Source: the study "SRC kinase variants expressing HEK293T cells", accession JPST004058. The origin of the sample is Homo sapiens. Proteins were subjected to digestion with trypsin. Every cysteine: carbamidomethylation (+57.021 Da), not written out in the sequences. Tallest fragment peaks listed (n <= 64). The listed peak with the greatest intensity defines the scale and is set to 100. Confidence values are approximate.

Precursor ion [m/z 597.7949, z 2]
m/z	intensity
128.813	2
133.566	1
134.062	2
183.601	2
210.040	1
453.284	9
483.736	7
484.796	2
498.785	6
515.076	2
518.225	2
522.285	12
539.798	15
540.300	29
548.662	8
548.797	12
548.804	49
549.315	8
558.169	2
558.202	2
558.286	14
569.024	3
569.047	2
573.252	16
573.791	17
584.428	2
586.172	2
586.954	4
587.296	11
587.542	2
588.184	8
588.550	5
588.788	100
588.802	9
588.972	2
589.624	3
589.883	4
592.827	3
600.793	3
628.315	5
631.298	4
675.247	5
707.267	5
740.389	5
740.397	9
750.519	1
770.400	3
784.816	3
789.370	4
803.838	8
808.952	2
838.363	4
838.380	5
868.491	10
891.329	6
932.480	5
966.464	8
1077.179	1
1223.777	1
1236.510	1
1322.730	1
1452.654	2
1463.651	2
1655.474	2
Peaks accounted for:
558.29,y5
838.36,y7 +LS[Phospho]
966.46,y8 +K
483.74,y8²⁺
707.27,y6-H2O
740.40,y7-H3PO4
868.49,y8-H3PO4
548.80,precursor-H3PO4²⁺
588.79,precursor-H2O²⁺
Call: EVKLS[Phospho]PEGQK (80%)
Observed mass: 1193.575 Da